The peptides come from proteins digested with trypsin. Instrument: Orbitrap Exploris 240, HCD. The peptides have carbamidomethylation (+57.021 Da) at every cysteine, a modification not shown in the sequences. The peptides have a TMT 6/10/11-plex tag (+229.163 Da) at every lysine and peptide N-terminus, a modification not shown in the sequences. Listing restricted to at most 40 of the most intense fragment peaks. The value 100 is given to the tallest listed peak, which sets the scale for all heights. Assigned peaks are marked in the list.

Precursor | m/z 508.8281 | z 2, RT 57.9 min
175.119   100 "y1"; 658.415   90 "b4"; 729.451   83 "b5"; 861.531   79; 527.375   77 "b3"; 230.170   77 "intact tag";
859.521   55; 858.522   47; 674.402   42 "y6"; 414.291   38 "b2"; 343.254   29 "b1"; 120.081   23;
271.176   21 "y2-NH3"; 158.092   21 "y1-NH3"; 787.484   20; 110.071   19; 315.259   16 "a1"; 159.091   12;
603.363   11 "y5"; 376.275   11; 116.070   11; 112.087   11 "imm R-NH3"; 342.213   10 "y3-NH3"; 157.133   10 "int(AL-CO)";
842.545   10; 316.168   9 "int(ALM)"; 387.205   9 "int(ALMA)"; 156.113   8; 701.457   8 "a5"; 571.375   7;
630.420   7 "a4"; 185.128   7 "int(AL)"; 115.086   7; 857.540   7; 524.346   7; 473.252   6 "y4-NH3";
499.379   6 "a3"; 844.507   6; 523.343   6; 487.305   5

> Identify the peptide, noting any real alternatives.
  LALMALR, probability 0.99

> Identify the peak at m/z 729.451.
You are looking at b5 at m/z 729.451, which corresponds to the first 5 residues (LALMA), charge 1+.

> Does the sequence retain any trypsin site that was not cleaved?
Missed sites: 0.

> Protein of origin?
Cytochrome P450 2J5 (Cyp2j5, O54749), residues 140 to 146.

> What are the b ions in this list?
b1, b2, b3, b4 and b5.